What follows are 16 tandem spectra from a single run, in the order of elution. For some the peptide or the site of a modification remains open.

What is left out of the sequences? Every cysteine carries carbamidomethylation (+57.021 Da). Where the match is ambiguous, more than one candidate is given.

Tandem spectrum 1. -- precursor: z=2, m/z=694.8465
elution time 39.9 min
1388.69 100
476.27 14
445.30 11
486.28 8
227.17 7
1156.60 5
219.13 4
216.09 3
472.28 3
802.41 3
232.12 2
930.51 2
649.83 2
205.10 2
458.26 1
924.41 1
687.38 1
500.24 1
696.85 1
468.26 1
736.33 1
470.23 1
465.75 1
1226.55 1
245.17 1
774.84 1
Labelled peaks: 687.38 y6; 802.41 y7; 930.51 y8; 465.75 y8++; 1156.60 y10; 205.10 a2; 1388.69 p
Top hit: TMPEKDIADNVR 0.90

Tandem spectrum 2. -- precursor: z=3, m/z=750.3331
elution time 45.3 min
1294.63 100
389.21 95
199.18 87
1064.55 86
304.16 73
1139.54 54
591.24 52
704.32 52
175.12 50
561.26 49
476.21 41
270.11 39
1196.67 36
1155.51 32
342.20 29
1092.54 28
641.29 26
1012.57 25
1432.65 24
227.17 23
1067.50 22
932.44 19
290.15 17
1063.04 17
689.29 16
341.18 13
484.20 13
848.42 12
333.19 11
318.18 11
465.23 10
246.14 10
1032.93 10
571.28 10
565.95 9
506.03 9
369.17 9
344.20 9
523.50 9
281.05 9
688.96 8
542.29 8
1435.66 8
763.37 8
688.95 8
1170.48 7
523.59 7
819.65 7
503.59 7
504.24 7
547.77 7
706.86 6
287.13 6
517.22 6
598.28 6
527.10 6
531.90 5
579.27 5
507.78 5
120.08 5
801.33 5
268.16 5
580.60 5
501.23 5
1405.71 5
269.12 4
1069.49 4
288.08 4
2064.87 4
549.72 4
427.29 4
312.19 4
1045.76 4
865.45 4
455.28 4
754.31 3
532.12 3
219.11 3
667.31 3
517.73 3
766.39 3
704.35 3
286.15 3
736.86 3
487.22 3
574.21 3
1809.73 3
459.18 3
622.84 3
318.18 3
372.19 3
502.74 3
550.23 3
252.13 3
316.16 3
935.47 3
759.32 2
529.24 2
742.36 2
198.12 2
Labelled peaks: 1809.73 y15; 2064.87 y18; 1032.93 y18++; 688.96 y18+++; 754.31 y6-H2O; 689.29 y18+++ isotope
Top hit: ALPGTPNLMHNEDSDEHDEK 0.60

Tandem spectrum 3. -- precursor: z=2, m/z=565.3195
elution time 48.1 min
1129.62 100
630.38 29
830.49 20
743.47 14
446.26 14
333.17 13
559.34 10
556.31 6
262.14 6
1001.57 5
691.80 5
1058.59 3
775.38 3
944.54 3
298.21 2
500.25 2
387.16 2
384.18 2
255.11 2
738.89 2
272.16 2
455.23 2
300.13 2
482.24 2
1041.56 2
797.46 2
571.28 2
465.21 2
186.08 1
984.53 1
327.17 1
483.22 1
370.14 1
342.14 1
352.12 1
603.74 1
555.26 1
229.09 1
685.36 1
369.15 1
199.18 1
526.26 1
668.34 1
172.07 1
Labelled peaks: 262.14 y2; 333.17 y3; 446.26 y4; 559.34 y5; 630.38 y6; 743.47 y7; 830.49 y8; 944.54 y9; 1001.57 y10; 1058.59 y11; 186.08 b3; 300.13 b4; 387.16 b5; 500.25 b6; 571.28 b7; 797.46 b9; 984.53 y10-NH3; 1041.56 y11-NH3; 369.15 b5-H2O; 370.14 b5-NH3; 482.24 b6-H2O; 483.22 b6-NH3; 556.31 p-H2O++; 1129.62 p; 229.09 int GGN; 272.16 int SLA
Top hit: AGGNSLAIIADK 0.90

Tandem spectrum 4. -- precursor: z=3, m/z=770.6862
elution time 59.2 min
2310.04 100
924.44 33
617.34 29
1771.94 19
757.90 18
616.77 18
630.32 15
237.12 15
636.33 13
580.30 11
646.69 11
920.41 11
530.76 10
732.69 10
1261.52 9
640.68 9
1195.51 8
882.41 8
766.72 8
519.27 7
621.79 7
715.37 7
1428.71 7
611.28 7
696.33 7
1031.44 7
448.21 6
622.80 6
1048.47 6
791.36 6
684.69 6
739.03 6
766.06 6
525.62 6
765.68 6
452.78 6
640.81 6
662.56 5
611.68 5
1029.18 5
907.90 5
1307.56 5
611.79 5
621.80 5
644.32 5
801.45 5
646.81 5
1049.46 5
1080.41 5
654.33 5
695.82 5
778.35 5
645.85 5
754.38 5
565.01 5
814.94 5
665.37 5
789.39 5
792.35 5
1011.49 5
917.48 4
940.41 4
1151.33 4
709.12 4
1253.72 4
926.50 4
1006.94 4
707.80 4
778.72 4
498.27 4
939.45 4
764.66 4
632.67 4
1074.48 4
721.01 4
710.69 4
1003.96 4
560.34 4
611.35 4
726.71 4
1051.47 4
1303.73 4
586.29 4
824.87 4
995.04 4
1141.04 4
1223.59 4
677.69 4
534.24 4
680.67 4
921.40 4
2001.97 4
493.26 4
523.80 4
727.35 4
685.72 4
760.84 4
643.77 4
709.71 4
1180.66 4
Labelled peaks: 791.36 y6; 920.41 y7; 1048.47 y8; 1195.51 y9; 695.82 b11++; 824.87 b13++; 939.45 b15++; 1003.96 b16++; 644.32 y5-H2O; 1031.44 y8-NH3; 940.41 y15-H2O++; 622.80 b10-H2O++
Top hit: QFHEFPELSFQEEQTEER 0.90

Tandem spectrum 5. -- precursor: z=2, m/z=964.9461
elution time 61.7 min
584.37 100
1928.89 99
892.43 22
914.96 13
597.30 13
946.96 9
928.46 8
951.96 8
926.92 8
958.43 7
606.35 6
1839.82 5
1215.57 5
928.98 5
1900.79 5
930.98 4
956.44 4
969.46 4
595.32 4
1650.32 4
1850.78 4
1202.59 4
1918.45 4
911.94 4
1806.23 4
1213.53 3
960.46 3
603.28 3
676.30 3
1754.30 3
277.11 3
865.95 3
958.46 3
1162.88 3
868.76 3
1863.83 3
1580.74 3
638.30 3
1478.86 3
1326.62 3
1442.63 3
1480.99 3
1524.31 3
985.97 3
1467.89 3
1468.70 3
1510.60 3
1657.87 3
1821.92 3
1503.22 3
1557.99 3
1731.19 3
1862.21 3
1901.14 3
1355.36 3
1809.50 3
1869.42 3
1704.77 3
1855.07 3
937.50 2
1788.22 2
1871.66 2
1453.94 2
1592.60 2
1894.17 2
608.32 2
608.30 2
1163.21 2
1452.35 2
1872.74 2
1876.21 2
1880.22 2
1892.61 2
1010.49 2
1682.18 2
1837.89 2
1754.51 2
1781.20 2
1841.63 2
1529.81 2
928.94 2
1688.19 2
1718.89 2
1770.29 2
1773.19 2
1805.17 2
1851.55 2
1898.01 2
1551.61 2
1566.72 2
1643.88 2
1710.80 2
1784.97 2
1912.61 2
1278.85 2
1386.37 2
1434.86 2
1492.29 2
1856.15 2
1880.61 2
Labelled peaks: 676.30 y6; 1213.53 y11; 1326.62 y12; 603.28 b5; 956.44 p-NH3++; 1928.89 p
Top hit: VTELCLGTMTFGNQSDR 0.60

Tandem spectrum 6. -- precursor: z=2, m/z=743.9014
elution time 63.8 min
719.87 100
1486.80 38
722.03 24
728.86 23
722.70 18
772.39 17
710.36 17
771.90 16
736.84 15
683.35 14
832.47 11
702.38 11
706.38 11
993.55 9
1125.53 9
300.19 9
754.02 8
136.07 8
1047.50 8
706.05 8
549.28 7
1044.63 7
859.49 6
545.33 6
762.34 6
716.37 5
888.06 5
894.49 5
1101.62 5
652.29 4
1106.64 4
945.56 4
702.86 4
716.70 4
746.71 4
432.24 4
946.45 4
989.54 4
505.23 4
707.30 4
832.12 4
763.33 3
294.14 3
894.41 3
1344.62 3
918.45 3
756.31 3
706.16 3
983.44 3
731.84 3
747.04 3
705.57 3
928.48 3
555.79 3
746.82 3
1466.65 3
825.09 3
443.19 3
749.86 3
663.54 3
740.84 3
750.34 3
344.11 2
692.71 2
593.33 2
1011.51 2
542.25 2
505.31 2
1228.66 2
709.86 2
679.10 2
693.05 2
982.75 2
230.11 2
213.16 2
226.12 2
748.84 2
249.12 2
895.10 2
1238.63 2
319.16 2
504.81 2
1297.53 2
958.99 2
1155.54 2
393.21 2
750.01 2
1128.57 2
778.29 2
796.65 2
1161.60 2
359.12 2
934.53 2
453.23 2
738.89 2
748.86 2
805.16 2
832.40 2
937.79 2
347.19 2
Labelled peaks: 549.28 y5; 832.47 y8; 945.56 y9; 1044.63 y10; 344.11 b4; 443.19 b5; 542.25 b6; 1238.63 b13-NH3; 1486.80 p
Top hit: DNGGVVIGILPGYGR 0.90

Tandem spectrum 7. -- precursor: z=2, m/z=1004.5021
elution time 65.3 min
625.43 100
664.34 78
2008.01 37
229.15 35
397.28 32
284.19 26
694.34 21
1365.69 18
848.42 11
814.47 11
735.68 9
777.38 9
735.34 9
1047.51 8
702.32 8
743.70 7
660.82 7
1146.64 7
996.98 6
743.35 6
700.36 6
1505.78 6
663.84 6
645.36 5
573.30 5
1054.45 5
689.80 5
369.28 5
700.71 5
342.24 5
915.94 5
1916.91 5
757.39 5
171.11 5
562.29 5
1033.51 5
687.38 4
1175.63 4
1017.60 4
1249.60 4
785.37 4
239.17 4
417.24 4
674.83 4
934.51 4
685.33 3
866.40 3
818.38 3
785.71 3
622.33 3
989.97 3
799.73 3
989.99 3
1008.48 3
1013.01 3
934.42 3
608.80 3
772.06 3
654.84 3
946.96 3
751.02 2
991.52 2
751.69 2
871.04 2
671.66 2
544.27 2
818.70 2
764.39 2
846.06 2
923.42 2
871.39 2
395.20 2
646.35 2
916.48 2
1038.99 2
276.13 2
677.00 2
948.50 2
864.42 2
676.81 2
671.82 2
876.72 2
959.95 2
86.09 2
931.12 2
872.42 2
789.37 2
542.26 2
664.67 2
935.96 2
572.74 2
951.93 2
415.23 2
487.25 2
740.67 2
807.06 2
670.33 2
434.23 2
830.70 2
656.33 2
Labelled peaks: 434.23 y4; 562.29 y5; 777.38 y7; 848.42 y8; 934.42 b9; 1047.51 b10; 656.33 b7-H2O; 785.37 b8-H2O; 2008.01 p
Top hit: LSSSELGEMLLASQQTASR 0.90

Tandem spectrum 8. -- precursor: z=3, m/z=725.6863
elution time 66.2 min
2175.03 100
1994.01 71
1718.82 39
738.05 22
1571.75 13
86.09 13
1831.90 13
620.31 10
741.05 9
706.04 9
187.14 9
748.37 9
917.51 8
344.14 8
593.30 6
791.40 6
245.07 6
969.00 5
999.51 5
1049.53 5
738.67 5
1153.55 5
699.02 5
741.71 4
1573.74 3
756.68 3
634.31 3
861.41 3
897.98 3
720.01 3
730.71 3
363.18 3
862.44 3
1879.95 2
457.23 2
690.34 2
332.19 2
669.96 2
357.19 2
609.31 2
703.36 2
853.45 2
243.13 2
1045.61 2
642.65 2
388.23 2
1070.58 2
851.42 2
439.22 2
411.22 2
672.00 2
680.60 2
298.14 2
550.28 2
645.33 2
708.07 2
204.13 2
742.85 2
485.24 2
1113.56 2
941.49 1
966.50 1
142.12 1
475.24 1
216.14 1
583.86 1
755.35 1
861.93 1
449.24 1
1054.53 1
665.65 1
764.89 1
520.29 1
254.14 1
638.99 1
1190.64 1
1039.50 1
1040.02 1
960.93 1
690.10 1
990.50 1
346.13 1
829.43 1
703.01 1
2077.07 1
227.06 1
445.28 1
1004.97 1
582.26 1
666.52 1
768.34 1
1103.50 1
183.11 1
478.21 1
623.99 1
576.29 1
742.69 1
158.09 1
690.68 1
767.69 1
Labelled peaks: 363.18 y3; 478.21 y4; 791.40 y7; 862.44 y8; 999.51 y9; 1113.56 y10; 742.85 y13++; 1571.75 y14; 1718.82 y15; 1831.90 y16; 245.07 b2; 344.14 b3; 457.23 b4; 158.09 y1-NH3; 227.06 b2-H2O; 439.22 b4-H2O; 720.01 p-NH3+++; 2175.03 p; 346.13 int SEE
Top hit: EDVIFSEELNHASIIDGMR 0.99

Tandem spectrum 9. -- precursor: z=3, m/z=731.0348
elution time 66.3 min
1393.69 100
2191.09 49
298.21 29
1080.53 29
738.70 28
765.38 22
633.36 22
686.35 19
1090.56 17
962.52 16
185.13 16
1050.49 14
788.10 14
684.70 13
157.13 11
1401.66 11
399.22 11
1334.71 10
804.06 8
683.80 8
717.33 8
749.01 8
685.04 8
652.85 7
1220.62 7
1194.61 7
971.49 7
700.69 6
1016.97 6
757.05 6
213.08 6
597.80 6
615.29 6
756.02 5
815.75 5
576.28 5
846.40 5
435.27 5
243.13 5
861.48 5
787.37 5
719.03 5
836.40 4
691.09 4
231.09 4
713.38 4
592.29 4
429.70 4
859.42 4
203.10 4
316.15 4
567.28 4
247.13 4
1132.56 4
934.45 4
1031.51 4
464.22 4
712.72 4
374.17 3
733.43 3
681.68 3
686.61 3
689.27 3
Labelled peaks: 633.36 y5; 861.48 y7; 962.52 y8; 1220.62 y10; 429.70 b8++; 971.49 b9; 615.29 b11++; 464.22 b5-H2O; 2191.09 p
Top hit: SHASVVYNLEETEVPEFLK 0.90

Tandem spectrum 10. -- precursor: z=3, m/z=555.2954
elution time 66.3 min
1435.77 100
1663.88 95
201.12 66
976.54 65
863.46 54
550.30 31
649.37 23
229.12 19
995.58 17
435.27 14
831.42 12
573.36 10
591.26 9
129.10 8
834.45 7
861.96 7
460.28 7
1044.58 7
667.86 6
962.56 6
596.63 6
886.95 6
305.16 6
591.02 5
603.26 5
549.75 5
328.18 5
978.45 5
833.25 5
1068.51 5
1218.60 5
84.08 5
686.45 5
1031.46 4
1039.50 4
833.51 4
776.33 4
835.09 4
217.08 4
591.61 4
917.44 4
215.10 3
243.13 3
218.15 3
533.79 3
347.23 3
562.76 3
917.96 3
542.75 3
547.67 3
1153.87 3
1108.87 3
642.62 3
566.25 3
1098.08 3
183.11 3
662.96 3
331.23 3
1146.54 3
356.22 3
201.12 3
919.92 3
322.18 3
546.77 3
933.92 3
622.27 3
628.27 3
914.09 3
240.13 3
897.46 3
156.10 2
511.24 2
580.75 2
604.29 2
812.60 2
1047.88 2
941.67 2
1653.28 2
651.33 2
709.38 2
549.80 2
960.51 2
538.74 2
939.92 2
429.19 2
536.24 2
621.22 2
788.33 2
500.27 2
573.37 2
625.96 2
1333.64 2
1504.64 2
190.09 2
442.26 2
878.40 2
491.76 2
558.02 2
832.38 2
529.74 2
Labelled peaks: 218.15 y2; 331.23 y3; 460.28 y4; 573.36 y5; 686.45 y6; 833.51 y7; 962.56 y8; 667.86 y11++; 1435.77 y12; 229.12 b2; 978.45 b8; 1333.64 b11; 442.26 y4-H2O; 709.38 y12-H2O++; 201.12 a2; 1663.88 p; 356.22 int IIE
Top hit: DITDEKEFIIELAK 0.99

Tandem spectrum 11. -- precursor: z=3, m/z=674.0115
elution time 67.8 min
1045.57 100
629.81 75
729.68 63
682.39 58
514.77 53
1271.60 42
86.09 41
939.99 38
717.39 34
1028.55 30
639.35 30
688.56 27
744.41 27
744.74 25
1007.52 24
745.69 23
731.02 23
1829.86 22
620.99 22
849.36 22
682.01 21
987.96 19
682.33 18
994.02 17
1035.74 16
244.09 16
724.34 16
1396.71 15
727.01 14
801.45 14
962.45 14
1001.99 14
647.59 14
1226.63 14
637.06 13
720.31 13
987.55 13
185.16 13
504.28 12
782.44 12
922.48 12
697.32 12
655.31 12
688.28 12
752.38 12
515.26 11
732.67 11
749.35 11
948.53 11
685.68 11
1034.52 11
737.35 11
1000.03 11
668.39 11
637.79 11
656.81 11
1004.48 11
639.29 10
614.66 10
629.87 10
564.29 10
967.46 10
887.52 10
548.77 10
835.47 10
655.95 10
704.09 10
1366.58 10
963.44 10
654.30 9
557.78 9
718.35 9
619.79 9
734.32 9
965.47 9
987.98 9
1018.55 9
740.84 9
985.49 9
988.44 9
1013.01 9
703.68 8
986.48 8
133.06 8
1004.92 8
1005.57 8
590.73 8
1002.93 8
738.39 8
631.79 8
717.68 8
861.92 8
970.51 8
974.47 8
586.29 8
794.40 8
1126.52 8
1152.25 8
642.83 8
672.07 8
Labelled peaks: 720.31 y6; 849.36 y7; 962.45 y8; 619.79 y10++; 782.44 b8; 185.16 a2
Top hit: LVGVDQAVYIIETDNQDK 0.60

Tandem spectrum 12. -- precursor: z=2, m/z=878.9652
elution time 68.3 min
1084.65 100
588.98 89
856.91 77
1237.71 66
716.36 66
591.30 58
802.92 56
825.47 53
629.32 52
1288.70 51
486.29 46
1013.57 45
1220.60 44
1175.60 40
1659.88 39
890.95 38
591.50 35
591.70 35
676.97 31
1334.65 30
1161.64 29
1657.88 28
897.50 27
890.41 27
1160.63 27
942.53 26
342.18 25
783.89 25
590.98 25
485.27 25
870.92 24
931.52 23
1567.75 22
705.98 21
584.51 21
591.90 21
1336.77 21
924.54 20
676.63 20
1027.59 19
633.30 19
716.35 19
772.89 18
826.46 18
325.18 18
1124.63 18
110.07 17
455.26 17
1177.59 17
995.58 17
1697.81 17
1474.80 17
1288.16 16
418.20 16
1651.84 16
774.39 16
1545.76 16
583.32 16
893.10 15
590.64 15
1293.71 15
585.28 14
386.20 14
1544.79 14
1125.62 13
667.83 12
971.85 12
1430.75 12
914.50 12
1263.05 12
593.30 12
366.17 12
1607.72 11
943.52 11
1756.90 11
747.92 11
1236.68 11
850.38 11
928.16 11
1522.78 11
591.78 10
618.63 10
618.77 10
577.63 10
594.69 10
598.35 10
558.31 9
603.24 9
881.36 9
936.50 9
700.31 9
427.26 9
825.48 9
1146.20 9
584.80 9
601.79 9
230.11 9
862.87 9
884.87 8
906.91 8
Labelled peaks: 1220.60 y10; 1334.65 y11; 667.83 y11++; 1544.79 y13; 772.89 y13++; 1657.88 y14
Top hit: VIPINPTFDQWEGLK 0.90

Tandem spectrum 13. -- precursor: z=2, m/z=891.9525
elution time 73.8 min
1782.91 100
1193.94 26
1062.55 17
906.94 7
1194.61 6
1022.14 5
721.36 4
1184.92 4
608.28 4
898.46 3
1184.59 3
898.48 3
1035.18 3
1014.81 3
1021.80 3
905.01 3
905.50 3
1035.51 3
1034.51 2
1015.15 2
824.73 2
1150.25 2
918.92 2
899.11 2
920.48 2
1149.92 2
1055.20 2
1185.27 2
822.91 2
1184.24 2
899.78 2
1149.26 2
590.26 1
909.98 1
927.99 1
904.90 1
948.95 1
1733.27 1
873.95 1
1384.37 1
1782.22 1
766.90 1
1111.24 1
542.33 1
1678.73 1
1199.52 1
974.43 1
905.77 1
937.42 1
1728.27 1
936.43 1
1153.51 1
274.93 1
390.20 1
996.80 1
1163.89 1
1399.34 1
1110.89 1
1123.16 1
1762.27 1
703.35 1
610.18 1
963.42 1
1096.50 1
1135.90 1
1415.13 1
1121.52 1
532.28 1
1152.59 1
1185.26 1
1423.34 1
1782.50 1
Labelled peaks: 1062.55 y9; 390.20 b3; 608.28 b5; 721.36 b6; 590.26 b5-H2O; 703.35 b6-H2O; 1782.91 p
Top hit: FLESMIPYLGLQDEK 0.60

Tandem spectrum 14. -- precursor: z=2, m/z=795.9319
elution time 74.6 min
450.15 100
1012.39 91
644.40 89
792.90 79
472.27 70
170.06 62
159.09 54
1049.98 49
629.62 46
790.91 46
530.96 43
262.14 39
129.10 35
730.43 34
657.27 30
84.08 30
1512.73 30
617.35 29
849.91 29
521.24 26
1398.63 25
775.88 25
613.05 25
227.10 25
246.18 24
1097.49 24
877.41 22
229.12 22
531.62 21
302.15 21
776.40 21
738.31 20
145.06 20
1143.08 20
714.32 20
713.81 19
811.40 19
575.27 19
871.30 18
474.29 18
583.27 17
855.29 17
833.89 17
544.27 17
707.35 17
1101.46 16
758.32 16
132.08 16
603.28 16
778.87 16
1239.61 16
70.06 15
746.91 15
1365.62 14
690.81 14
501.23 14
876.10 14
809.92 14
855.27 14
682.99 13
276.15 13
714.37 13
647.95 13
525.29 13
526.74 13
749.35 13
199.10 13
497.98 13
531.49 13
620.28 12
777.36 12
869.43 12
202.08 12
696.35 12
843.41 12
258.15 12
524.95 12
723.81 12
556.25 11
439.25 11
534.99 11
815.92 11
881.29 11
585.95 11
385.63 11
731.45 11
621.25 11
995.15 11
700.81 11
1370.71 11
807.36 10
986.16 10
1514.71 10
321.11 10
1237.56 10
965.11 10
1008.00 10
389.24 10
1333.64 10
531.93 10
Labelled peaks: 276.15 y2; 389.24 y3; 617.35 y5; 730.43 y6; 439.25 y7++; 714.37 b6; 258.15 y2-H2O; 583.27 b5-H2O; 696.35 b6-H2O; 843.41 b7-H2O
Top hit: EIKDDLFLDLLEK 0.90

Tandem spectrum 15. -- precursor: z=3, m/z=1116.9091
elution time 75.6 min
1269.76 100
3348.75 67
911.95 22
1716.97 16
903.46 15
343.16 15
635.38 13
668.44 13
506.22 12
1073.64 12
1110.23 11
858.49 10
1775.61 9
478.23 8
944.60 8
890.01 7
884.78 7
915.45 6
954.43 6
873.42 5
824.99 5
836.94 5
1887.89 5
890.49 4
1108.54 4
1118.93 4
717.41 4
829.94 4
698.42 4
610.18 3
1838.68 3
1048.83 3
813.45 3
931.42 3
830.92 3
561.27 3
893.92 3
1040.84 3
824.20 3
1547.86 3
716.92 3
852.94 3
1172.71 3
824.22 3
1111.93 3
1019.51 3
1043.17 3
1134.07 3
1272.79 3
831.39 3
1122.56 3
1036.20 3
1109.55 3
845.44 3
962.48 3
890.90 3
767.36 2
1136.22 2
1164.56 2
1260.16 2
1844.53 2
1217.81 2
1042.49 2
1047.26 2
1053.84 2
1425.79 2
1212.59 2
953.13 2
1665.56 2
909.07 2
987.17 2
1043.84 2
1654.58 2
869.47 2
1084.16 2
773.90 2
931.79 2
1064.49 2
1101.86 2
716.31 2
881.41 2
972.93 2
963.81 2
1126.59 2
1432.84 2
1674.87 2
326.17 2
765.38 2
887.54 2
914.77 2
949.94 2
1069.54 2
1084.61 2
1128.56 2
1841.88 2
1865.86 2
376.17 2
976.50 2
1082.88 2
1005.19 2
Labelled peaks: 698.42 y7; 813.45 y8; 1084.61 y11; 911.95 y17++; 962.48 y18++; 1425.79 b13; 1674.87 p++; 3348.75 p
Top hit: LIQLIDEDTSAIITYNPSNYGTIDPGVANIK 0.60

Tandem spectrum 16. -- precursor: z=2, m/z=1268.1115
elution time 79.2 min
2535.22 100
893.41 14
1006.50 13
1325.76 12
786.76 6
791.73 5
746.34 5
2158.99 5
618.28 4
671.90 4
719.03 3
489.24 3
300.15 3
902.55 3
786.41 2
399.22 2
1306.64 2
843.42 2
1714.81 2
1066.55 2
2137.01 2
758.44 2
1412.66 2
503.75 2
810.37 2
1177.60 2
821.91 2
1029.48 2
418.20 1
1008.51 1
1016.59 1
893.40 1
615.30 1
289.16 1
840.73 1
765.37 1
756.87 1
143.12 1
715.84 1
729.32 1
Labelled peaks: 289.16 y2; 418.20 y3; 489.24 y4; 618.28 y5; 746.34 y6; 893.41 y7; 1006.50 y8; 1306.64 y11; 2137.01 y19; 300.15 b3; 399.22 b4; 615.30 b6; 843.42 b8; 1029.48 b10; 729.32 y6-NH3; 1412.66 b14-H2O; 143.12 a2; 2535.22 p
Top hit: GLEVTDEVADSINSVIFQEAENR 0.99

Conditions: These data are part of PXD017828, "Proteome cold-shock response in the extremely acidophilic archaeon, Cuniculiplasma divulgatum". Source species: Cuniculiplasma divulgatum. Cells bead-beaten in ammonium bicarbonate with protease inhibitors; RapiGest denaturation, DTT/iodoacetamide, overnight trypsin digestion; glycophosphorylase B standard spiked; nanoACQUITY UPLC with SYNAPT G2-Si label-free quantification. Proteins were digested with trypsin.